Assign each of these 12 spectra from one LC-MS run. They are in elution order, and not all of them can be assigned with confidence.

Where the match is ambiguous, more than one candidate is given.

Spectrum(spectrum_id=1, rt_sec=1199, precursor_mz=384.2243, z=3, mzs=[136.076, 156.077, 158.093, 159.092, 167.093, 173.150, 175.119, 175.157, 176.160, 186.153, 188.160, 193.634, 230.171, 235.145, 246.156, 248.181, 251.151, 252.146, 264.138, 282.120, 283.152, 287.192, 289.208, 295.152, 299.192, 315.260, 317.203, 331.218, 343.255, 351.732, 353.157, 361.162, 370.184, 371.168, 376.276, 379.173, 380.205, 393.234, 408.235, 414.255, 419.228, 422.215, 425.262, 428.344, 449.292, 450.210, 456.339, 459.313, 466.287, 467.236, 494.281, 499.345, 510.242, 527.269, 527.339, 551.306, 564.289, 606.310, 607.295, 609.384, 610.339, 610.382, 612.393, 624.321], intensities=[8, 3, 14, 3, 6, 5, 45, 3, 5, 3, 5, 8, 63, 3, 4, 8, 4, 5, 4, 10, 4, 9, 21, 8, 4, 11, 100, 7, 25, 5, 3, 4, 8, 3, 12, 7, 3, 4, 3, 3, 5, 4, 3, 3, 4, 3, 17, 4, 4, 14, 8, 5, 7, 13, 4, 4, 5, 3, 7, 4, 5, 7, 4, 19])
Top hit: (tmt)-SPLPSH(cam)AR (0.75); none of these (0.25)
Matched peaks:
* 317.203 = b1
* 230.171 = tag ion
* 175.119 = y1
* 289.208 = a1
* 624.321 = y5
* 158.093 = y1-NH3
* 527.269 = y4
* 282.120 = internal SH(cam)
* 379.173 = internal PSH(cam)
* 607.295 = y5-NH3
* 510.242 = y4-NH3
* 499.345 = a3
* 361.162 = internal PSH(cam)-H2O
* 264.138 = y4(2+)
* 527.339 = b3
* 246.156 = y2
* 450.210 = internal PSH(cam)A
* 414.255 = b2
* 353.157 = internal SH(cam)A
* 606.310 = y5-H2O

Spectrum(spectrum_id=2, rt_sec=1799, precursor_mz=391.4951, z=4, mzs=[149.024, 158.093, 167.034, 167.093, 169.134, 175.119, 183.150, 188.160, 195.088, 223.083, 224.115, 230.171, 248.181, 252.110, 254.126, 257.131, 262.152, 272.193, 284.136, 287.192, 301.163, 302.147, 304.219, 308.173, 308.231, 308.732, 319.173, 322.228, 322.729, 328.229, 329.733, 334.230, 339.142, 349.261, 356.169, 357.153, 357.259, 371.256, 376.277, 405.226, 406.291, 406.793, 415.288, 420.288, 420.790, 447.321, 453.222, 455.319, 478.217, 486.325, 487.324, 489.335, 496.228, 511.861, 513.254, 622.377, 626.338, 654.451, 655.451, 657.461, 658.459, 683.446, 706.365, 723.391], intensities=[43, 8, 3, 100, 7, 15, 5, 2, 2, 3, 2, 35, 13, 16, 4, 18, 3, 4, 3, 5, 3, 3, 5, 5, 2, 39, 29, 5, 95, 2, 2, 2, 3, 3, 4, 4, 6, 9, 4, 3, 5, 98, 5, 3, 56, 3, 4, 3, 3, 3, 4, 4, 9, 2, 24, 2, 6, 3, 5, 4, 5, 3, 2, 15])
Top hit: (tmt)-GK(tmt)PVPIH(cam)GSR (0.90)
Bond coverage: 9 of 9; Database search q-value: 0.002
Matched peaks:
* 322.729 = b2(2+)
* 420.790 = b4(2+)
* 230.171 = tag ion
* 319.173 = y3
* 513.254 = y4
* 257.131 = y4(2+)
* 175.119 = y1
* 723.391 = y6
* 371.256 = b3(2+)
* 496.228 = y4-NH3
* 158.093 = y1-NH3
* 626.338 = y5
* 287.192 = b1
* 339.142 = internal H(cam)GS
* 301.163 = y3-H2O
* 262.152 = y2
* 302.147 = y3-NH3
* 405.226 = internal PIH(cam)
* 706.365 = y6-NH3

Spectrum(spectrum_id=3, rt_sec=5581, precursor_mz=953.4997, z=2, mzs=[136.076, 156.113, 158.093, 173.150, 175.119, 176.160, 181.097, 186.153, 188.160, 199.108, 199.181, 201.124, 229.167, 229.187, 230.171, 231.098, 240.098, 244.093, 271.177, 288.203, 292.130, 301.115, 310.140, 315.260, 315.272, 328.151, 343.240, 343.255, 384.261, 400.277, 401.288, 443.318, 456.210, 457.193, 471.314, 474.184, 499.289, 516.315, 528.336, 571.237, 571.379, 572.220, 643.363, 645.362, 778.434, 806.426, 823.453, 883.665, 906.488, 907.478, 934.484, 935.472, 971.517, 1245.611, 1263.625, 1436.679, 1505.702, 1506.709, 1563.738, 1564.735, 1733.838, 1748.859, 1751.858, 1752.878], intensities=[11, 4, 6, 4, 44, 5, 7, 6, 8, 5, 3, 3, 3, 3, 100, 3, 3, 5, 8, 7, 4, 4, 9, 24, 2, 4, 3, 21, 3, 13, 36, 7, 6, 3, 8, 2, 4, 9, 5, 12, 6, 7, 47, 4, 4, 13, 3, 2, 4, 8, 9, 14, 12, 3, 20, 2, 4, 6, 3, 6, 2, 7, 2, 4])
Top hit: (tmt)-IGAGDYQ(deam)PTEQDILR (0.85); none of these (0.15)
Bond coverage: 11 of 14; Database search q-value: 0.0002
Matched peaks:
* 230.171 = tag ion
* 643.363 = b5
* 175.119 = y1
* 401.288 = y3
* 315.260 = a1
* 343.255 = b1
* 1263.625 = y10
* 935.472 = b7
* 400.277 = b2
* 806.426 = b6
* 971.517 = y8
* 571.237 = internal PTEQD
* 136.076 = immonium Y
* 516.315 = y4
* 310.140 = internal Q(deam)PT-H2O
* 471.314 = b3
* 271.177 = y2-NH3
* 907.478 = a7
* 288.203 = y2
* 443.318 = a3
* 181.097 = internal PT-H2O
* 1506.709 = y13
* 158.093 = y1-NH3
* 456.210 = internal PTEQ
* 528.336 = b4
* 199.108 = internal PT
* 244.093 = internal QD
* 301.115 = internal GAGD
* 1505.702 = b12
* 499.289 = y4-NH3
* 328.151 = internal Q(deam)PT
* 778.434 = a6
* 384.261 = y3-NH3
* 457.193 = internal Q(deam)PTE
* 1245.611 = y10-H2O
* 1563.738 = y14
* 231.098 = internal TE
* 474.184 = internal TEQD

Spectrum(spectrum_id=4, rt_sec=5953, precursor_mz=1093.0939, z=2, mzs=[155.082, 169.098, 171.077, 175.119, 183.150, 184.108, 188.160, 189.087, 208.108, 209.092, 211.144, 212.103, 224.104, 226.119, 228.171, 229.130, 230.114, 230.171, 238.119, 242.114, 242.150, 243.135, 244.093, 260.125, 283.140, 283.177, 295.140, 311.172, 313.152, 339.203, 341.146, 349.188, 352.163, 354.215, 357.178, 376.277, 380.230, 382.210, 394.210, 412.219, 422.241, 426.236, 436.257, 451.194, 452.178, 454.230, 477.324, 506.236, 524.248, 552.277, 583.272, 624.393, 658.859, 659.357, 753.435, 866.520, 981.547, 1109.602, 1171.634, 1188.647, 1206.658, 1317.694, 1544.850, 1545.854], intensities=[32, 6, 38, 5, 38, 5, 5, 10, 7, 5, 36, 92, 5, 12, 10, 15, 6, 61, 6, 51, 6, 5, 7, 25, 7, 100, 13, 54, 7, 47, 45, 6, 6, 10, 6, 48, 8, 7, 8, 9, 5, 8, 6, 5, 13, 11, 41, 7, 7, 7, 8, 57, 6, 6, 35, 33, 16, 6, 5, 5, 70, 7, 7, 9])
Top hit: TSAAPGGVPLQPQDLEFTK(tmt) (0.99)
Bond coverage: 11 of 18; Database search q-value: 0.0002
Matched peaks:
* 212.103 = internal PGG
* 1206.658 = y8
* 230.171 = tag ion
* 624.393 = y3
* 311.172 = internal PGGV
* 242.114 = b3-H2O
* 376.277 = y1
* 339.203 = internal PLQ
* 341.146 = internal PQD
* 477.324 = y2
* 171.077 = b2-H2O
* 753.435 = y4
* 866.520 = y5
* 260.125 = b3
* 981.547 = y6
* 226.119 = internal APG
* 454.230 = internal PQDL
* 189.087 = b2
* 1545.854 = y11 M+1
* 583.272 = internal PQDLE
* 283.140 = internal APGG
* 313.152 = b4-H2O
* 1544.850 = y11
* 524.248 = b7-H2O
* 1317.694 = y9-NH3
* 659.357 = y9-H2O(2+) M+1
* 1109.602 = y7
* 230.114 = internal SAA
* 436.257 = internal PLQP
* 658.859 = y9-H2O(2+)
* 357.178 = internal QDL
* 1188.647 = y8-H2O

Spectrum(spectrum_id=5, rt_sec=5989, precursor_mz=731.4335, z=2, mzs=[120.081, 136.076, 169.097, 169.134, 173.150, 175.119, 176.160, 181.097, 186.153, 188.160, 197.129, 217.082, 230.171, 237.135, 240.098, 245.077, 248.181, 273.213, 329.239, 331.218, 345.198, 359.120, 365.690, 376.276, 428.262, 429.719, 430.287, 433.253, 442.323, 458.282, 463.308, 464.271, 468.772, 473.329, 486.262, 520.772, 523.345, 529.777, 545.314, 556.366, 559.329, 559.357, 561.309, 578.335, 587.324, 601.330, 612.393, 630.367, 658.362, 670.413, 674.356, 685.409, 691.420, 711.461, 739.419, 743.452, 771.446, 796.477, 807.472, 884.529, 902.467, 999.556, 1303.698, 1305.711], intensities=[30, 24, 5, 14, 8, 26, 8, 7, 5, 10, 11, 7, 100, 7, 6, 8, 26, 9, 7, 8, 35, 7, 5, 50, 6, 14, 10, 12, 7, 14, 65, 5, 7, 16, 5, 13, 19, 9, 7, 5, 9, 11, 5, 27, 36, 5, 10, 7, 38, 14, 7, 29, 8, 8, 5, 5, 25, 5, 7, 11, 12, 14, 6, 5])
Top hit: (tmt)-DLEALLN(deam)SK(tmt) (0.99)
Bond coverage: 8 of 8; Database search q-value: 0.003
Matched peaks:
* 230.171 = tag ion
* 463.308 = y2
* 376.276 = y1
* 658.362 = b4
* 587.324 = b3
* 345.198 = b1
* 578.335 = y3
* 771.446 = b5
* 999.556 = b7
* 458.282 = b2
* 884.529 = b6
* 430.287 = a2
* 691.420 = y4
* 630.367 = a4
* 743.452 = a5
* 561.309 = y3-NH3

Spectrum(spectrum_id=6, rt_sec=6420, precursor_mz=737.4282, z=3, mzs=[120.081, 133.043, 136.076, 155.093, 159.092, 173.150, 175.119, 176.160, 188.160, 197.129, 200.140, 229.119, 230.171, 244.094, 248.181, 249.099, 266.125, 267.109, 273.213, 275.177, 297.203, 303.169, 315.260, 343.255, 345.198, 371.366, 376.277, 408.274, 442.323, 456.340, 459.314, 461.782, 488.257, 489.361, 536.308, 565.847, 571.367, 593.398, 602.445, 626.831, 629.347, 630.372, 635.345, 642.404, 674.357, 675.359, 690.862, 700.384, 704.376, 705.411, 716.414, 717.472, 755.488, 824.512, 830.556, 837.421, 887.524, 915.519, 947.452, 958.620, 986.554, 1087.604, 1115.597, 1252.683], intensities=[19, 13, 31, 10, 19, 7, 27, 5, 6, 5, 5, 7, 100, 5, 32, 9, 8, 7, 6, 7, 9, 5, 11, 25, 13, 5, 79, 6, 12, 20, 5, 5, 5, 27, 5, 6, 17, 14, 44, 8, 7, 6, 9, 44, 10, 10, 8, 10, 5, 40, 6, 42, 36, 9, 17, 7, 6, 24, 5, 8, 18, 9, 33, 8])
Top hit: (tmt)-LVEALC(cam)AEHQIN(deam)LIK(tmt) (0.99)
Bond coverage: 14 of 14; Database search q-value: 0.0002
Matched peaks:
* 230.171 = tag ion
* 376.277 = y1
* 602.445 = y3
* 642.404 = b4
* 717.472 = y4
* 755.488 = b5
* 1115.597 = b8
* 489.361 = y2
* 343.255 = b1
* 915.519 = b6
* 986.554 = b7
* 571.367 = b3
* 830.556 = y5
* 133.043 = immonium C(cam)
* 442.323 = b2
* 315.260 = a1
* 1087.604 = a8
* 249.099 = internal EH-H2O
* 266.125 = internal HQ
* 690.862 = b10(2+)
* 958.620 = y6
* 626.831 = b9(2+)
* 267.109 = internal EH
* 229.119 = internal VE
* 887.524 = a6

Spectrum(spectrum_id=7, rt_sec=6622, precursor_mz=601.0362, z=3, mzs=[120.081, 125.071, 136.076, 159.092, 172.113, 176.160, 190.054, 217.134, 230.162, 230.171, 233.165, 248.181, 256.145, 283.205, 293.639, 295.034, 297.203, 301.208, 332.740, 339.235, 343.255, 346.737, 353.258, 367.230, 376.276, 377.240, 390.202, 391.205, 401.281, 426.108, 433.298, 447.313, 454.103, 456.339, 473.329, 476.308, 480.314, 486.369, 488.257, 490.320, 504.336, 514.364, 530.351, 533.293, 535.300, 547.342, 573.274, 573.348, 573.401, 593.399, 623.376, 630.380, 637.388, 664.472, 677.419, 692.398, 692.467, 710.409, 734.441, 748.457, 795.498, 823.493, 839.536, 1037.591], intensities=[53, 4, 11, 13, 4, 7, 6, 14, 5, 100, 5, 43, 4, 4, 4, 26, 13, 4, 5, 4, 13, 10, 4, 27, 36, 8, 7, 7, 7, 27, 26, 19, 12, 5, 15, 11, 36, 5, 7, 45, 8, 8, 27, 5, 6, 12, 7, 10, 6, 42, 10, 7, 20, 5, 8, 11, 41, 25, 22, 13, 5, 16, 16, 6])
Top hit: (tmt)-HLLVFINPFGGK(tmt) at M+1 (0.65); (tmt)-HLLVFIN(deam)PFGGK(tmt) (0.20)
Matched peaks (first sequence):
* 230.171 = tag ion
* 120.081 = immonium F
* 490.320 = y3
* 593.399 = b3
* 692.467 = b4
* 480.314 = b2
* 376.276 = y1
* 367.230 = b1
* 433.298 = y2
* 734.441 = y5
* 637.388 = y4
* 839.536 = b5
* 297.203 = b3(2+)
* 346.737 = b4(2+)
* 664.472 = a4
* 339.235 = a1

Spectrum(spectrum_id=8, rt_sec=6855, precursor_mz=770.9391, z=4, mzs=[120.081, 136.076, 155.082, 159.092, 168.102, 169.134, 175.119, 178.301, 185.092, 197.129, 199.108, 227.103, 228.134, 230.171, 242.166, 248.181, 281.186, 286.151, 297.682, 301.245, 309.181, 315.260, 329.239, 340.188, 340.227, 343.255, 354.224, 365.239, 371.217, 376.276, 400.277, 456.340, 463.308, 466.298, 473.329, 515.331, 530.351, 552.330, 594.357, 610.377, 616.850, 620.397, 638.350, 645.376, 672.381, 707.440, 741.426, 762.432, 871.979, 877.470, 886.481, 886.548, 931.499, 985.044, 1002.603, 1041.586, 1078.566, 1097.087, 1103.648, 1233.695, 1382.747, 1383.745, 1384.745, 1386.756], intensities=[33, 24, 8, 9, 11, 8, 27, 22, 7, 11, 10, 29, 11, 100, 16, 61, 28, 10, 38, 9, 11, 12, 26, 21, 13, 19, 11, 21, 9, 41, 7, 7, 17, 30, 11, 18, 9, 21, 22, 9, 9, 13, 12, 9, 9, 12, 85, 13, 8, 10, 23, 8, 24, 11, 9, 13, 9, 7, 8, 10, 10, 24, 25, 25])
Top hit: (tmt)-VHQLYETIQRWSPVASTLPELVQR at M+1 (0.65); (tmt)-VHQLYETIQ(deam)RWSPVASTLPELVQR (0.10); none of these (0.25)
Matched peaks (first sequence):
* 230.171 = tag ion
* 741.426 = y6
* 297.682 = b3(2+)
* 466.298 = b2
* 175.119 = y1
* 329.239 = b1
* 136.076 = immonium Y
* 594.357 = b3
* 340.188 = internal LPE
* 515.331 = y4
* 707.440 = b4
* 354.224 = b4(2+)
* 877.470 = b12-NH3(2+)
* 286.151 = y2-NH3
* 159.092 = immonium W
* 371.217 = y6(2+)
* 301.245 = a1
* 1097.087 = y19-NH3(2+)

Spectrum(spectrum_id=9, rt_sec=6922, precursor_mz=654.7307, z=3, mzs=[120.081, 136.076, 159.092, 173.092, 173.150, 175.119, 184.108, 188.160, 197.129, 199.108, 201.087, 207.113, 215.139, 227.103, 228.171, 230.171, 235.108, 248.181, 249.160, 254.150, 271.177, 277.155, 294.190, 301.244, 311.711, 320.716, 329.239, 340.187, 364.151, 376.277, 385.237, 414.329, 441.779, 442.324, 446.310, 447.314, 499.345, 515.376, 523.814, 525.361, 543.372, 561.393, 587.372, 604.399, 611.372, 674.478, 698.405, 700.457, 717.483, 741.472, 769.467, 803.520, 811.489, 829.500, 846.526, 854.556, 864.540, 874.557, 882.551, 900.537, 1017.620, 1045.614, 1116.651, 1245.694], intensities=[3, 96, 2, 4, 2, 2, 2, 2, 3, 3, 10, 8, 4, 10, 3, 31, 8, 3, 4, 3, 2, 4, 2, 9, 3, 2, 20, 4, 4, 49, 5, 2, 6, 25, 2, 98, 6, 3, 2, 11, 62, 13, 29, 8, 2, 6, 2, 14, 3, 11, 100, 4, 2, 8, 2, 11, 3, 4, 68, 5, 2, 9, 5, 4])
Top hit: (tmt)-VLTPELYAELR(cit)AK(tmt) (0.90)
Bond coverage: 11 of 12; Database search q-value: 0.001
Matched peaks:
* 769.467 = b5
* 447.314 = y2
* 136.076 = immonium Y
* 882.551 = b6
* 543.372 = b3
* 376.277 = y1
* 230.171 = tag ion
* 587.372 = y3-NH3
* 442.324 = b2
* 329.239 = b1
* 700.457 = y4-NH3
* 854.556 = a6
* 741.472 = a5
* 525.361 = b3-H2O
* 227.103 = internal PE
* 201.087 = internal AE
* 1045.614 = b7
* 301.244 = a1
* 829.500 = y5-NH3
* 604.399 = y3
* 235.108 = internal YA
* 207.113 = internal YA-CO
* 900.537 = y6-NH3
* 1116.651 = b8
* 215.139 = internal LT
* 249.160 = internal LY-CO
* 340.187 = internal PEL
* 1245.694 = b9
* 173.092 = internal AE-CO
* 364.151 = internal YAE
* 277.155 = internal LY
* 199.108 = internal TP
* 515.376 = a3
* 717.483 = y4
* 864.540 = b6-H2O
* 197.129 = internal LT-H2O
* 846.526 = y5
* 294.190 = y3-NH3(2+)
* 1017.620 = a7
* 414.329 = a2
* 271.177 = internal LR(cit)

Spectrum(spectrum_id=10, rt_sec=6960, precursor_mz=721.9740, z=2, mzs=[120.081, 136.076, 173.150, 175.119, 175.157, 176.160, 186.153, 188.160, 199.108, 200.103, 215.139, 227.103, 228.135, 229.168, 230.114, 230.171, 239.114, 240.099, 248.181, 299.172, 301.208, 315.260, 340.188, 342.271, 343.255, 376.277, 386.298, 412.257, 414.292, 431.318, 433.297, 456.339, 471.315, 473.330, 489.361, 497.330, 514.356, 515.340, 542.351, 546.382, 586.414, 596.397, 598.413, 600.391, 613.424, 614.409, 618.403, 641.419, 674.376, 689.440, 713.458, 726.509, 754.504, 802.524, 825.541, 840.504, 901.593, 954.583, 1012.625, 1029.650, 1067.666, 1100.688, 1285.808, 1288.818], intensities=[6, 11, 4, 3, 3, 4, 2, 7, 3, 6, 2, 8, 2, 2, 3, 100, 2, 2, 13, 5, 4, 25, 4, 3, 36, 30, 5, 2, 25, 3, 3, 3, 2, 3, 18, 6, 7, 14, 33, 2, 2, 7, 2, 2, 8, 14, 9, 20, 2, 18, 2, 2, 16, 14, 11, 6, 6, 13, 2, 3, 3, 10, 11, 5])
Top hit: (tmt)-IAQVLAELK(tmt) (0.99)
Bond coverage: 8 of 8; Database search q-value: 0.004
Matched peaks:
* 230.171 = tag ion
* 343.255 = b1
* 542.351 = b3
* 376.277 = y1
* 315.260 = a1
* 414.292 = b2
* 641.419 = b4
* 489.361 = y2
* 689.440 = y4
* 754.504 = b5
* 802.524 = y5
* 954.583 = b7
* 825.541 = b6
* 1100.688 = y8
* 618.403 = y3
* 613.424 = a4
* 514.356 = a3
* 901.593 = y6
* 200.103 = internal AQ
* 299.172 = internal AQV
* 386.298 = a2
* 1067.666 = b8
* 1029.650 = y7
* 713.458 = p-NH3(2+)
* 600.391 = y3-H2O
* 228.135 = internal QV
* 412.257 = internal AQVL
* 726.509 = a5
* 1012.625 = y7-NH3

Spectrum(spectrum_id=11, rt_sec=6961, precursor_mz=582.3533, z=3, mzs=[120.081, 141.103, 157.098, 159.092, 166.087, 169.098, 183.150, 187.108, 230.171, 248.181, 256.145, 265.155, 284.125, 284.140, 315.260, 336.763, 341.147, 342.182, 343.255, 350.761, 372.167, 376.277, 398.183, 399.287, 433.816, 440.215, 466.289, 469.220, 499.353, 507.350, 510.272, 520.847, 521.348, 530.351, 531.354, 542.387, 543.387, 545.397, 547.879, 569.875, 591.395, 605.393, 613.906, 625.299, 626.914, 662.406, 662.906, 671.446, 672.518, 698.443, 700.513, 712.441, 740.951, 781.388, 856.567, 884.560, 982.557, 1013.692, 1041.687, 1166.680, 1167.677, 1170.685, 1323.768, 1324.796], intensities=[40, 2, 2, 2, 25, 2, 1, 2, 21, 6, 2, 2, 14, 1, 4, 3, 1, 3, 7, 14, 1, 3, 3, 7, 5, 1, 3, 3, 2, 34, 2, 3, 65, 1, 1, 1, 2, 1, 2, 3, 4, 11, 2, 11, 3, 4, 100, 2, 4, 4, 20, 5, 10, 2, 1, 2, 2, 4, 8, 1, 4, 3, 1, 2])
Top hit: (tmt)-LK(tmt)PPFPADVGVF (0.99)
Bond coverage: 10 of 11; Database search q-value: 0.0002
Matched peaks:
* 662.906 = b8(2+)
* 521.348 = b5(2+)
* 120.081 = immonium F
* 166.087 = y1
* 230.171 = tag ion
* 700.513 = b2
* 350.761 = b2(2+)
* 284.125 = internal PAD
* 605.393 = b7(2+)
* 625.299 = internal PPFPAD
* 740.951 = b10(2+)
* 1041.687 = b5
* 399.287 = b3(2+)
* 343.255 = b1
* 712.441 = b9(2+)
* 1013.692 = a5
* 672.518 = a2
* 315.260 = a1
* 342.182 = internal PPF
* 569.875 = b6(2+)
* 157.098 = internal VG
* 265.155 = y2
* 141.103 = internal PA-CO
* 1324.796 = b8
* 510.272 = internal PPFPA
* 169.098 = internal PA
* 440.215 = internal PADVG

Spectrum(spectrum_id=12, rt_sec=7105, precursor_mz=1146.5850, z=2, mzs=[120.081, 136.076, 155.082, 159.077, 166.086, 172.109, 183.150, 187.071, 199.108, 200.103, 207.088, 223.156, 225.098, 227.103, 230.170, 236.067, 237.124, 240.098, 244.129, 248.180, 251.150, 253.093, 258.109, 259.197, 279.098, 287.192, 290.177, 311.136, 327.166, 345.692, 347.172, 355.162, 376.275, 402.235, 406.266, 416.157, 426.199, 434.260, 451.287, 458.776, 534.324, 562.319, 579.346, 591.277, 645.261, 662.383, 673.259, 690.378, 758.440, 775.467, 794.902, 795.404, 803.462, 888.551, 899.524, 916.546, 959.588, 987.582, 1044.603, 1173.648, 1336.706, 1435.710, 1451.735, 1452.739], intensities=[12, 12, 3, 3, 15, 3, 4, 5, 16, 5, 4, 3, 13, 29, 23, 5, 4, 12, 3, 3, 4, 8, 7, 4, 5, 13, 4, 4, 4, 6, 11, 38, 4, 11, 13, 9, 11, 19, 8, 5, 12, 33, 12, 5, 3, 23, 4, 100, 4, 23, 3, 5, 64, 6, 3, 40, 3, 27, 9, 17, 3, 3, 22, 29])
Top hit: (tmt)-GFQQILAGEYDHLPEQAF (0.99)
Bond coverage: 15 of 17; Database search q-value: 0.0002
Matched peaks:
* 690.378 = b4
* 803.462 = b5
* 916.546 = b6
* 355.162 = internal PEQ
* 562.319 = b3
* 1452.739 = b11 M+1
* 227.103 = internal PE
* 987.582 = b7
* 775.467 = a5
* 230.170 = tag ion
* 662.383 = a4
* 1451.735 = b11
* 434.260 = b2
* 1173.648 = b9
* 199.108 = internal PE-CO
* 166.086 = y1
* 406.266 = a2
* 287.192 = b1
* 225.098 = internal DH-CO
* 240.098 = internal EQ-H2O
* 534.324 = a3
* 136.076 = immonium Y
* 120.081 = immonium F
* 347.172 = y3-H2O
* 426.199 = internal PEQA
* 416.157 = internal YDH
* 1044.603 = b8
* 253.093 = internal DH
* 258.109 = internal EQ
* 888.551 = a6
* 279.098 = internal YD
* 200.103 = internal QA
* 591.277 = y5
* 187.071 = internal GE
* 795.404 = b12(2+) M+1
* 251.150 = internal HL
* 237.124 = y2
* 259.197 = a1
* 794.902 = b12(2+)
* 223.156 = internal HL-CO
* 1336.706 = b10
* 172.109 = internal QA-CO
* 959.588 = a7
* 159.077 = internal GE-CO
* 899.524 = b6-NH3

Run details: Source organism: Mus musculus. Sample conditions: material: spinal cord, Triton X-100 insoluble fraction; extract: 0.5% Triton X-100 insoluble fraction. The digesting enzyme was trypsin. The mass spectrometer was Orbitrap Fusion Lumos.